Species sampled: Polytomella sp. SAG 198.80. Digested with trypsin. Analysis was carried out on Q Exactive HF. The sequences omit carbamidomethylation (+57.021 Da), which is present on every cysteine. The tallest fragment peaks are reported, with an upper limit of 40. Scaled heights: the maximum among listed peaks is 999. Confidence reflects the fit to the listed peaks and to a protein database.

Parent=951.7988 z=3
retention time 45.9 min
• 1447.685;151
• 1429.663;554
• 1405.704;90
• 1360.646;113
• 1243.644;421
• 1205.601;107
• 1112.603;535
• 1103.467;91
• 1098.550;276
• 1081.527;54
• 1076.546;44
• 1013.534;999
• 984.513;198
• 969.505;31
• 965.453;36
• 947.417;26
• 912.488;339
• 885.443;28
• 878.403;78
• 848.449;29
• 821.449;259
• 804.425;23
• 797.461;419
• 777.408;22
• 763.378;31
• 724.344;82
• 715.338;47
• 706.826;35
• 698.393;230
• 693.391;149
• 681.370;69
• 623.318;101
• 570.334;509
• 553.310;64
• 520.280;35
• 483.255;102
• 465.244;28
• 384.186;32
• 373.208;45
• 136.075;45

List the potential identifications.
VPASQPIQYNFDSYMVTDVQPGQLR
Estimated probability: 0.95
Alternatives: nothing close

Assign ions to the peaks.
m/z 1013.53: y9
m/z 1429.66: b13-H2O
m/z 1112.60: y10
m/z 570.33: y5
m/z 1243.64: y11
m/z 797.46: y7
m/z 912.49: y8
m/z 1098.55: b10
m/z 821.45: b8
m/z 698.39: y6
m/z 984.51: b9
m/z 1447.69: b13
m/z 693.39: b7
m/z 1360.65: b12
m/z 483.26: b5
m/z 681.37: y6-NH3
m/z 553.31: y5-NH3
m/z 1081.53: b10-NH3
m/z 136.08: imm Y
m/z 384.19: int PASQ
m/z 763.38: int PIQYNF
m/z 465.24: b5-H2O
m/z 804.43: b8-NH3